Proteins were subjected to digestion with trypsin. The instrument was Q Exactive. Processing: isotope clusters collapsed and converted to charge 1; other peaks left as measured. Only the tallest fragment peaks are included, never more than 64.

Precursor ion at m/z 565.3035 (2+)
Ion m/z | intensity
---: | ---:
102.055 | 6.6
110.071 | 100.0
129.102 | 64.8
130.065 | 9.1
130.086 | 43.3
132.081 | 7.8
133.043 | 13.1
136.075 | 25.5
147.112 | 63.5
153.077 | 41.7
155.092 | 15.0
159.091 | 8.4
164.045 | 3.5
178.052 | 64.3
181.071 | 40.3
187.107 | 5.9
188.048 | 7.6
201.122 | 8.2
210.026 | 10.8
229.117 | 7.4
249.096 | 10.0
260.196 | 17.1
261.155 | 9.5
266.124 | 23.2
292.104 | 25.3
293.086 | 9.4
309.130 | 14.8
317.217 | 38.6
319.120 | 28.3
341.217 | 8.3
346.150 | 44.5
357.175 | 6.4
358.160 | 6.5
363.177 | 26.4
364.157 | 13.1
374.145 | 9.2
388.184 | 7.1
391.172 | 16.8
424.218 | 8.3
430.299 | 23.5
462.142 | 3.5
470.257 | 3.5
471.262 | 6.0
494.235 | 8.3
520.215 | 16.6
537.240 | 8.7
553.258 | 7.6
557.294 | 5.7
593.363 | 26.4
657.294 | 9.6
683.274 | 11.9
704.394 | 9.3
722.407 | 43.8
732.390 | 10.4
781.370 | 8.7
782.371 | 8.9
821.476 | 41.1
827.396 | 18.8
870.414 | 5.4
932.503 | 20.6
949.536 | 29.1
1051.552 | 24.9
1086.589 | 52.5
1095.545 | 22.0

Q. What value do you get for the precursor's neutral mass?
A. (m/z − 1.00728) × 2 = 1128.592 Da.

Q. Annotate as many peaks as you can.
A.
m/z 102.055: imm. E
m/z 110.071: imm. H
m/z 129.102: y1-H2O
m/z 130.086: y1-NH3
m/z 136.075: imm. Y
m/z 147.112: y1
m/z 153.077: a1
m/z 181.071: b1
m/z 201.122: internal VE-CO
m/z 229.117: internal VE
m/z 260.196: y2
m/z 292.104: b2-NH3
m/z 309.130: b2
m/z 317.217: y3
m/z 357.175: internal QVE
m/z 391.172: b3-NH3
m/z 430.299: y4
m/z 520.215: b4-NH3
m/z 537.240: b4
m/z 593.363: y5
m/z 683.274: b5-NH3
m/z 704.394: y6-H2O
m/z 722.407: y6
m/z 821.476: y7
m/z 870.414: b7
m/z 932.503: y8-NH3
m/z 949.536: y8

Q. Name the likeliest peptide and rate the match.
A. [Carbamyl]-HQVEYLGLK
P(correct): 0.90